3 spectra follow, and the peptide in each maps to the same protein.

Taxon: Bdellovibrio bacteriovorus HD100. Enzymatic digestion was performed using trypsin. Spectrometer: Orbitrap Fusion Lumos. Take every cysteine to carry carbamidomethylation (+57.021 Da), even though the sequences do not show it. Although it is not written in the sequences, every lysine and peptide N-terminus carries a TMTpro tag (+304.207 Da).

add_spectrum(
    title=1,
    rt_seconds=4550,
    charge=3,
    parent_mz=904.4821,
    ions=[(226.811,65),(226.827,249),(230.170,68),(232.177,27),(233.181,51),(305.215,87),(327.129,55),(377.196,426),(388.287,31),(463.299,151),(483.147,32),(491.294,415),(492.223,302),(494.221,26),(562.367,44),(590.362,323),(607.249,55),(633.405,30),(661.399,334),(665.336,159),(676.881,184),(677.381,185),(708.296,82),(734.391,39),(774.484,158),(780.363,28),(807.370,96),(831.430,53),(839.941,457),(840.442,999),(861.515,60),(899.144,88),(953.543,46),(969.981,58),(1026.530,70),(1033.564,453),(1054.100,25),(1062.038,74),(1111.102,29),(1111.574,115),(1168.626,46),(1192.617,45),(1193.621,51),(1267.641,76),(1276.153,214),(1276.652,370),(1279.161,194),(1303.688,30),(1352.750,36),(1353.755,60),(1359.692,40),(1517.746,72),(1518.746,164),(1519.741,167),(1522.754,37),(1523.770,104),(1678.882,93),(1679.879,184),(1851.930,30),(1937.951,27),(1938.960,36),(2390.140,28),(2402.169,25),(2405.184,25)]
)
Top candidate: WVALSGDPNDIKVTDDAMR
Probability correct: 99%
Runners-up: none found
Annotation: intact tag 305.215; int(DPN) 327.129; y3 377.196; a1 463.299; b1 491.294; y4 492.223; a2 562.367; b2 590.362; y5 607.249; a3 633.405; b3 661.399; y9++ 676.881; y9++ isotope 677.381; y6 708.296; y10++ 734.391; b4 774.484; y7 807.370; y12-NH3++ 831.430; y12++ 839.941; b5 861.515; b7 1033.564; y9 1352.750; y9 isotope 1353.755; b10 1359.692; y12 1678.882; y12 isotope 1679.879; y15 1937.951; y15 isotope 1938.960

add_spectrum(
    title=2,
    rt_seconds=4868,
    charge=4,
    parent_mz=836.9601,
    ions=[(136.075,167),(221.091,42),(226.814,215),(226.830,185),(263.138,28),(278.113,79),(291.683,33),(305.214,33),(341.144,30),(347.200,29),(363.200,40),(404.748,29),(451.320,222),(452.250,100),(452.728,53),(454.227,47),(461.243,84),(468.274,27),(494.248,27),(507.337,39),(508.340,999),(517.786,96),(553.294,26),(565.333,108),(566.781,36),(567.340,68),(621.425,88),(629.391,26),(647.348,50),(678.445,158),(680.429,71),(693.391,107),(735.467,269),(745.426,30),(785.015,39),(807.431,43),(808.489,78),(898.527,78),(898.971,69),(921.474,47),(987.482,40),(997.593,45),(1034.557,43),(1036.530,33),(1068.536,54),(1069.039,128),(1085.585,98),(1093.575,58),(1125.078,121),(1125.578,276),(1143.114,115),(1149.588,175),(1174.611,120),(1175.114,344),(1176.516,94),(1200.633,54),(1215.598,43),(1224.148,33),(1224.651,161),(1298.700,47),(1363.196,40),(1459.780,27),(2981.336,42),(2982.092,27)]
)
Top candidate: M[Oxidation]IQNNLDPVIAEHPENLVVYGGIGK
Probability correct: 99%
Runners-up: none found
Annotation: Y immonium 136.075; int(YG) 221.091; int(VY) 263.138; int(YGG) 278.113; intact tag 305.214; int(PEN) 341.144; y1 451.320; b1 452.250; int(PENL) 454.227; y2 508.340; int(PENLV) 553.294; b2 565.333; y3 621.425; b3-CH4SO 629.391; int(PVIAEH) 647.348; y4 678.445; b3 693.391; y5 735.467; b4 807.431; y6 898.527; b5 921.474; y7 997.593; b6 1034.557; b16++ 1068.536; b16++ isotope 1069.039; b7-CH4SO 1085.585; b17++ 1125.078; b17++ isotope 1125.578; b7 1149.588; b18++ 1174.611; b19++ 1224.148

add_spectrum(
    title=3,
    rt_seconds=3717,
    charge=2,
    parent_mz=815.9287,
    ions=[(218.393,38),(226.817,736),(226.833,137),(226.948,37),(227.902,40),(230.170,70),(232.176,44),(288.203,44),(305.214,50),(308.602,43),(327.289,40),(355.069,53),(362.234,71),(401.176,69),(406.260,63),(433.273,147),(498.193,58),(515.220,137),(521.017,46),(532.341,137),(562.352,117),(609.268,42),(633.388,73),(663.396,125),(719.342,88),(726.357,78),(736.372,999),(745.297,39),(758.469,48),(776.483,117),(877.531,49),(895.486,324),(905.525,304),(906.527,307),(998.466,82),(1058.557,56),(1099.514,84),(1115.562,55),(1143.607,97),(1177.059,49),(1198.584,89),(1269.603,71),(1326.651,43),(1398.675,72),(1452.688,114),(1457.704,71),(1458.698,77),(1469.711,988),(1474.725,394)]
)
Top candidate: GAVTFDYGNNLR
Probability correct: 99%
Runners-up: none found
Annotation: y2 288.203; intact tag 305.214; b1 362.234; b2 433.273; b3 532.341; b4 633.388; y6-NH3 719.342; y6 736.372; b6 895.486; y8 998.466; y9 1099.514; b8 1115.562; y10 1198.584

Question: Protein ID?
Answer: Urocanate hydratase (hutU, Q6MJM2).

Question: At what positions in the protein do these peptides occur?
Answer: MIQNNLDPVIAEHPENLVVYGGIGK (30-54), GAVTFDYGNNLR (314-325), WVALSGDPNDIKVTDDAMR (360-378).

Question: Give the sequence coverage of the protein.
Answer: The covered part amounts to 56 of 552 residues (10%).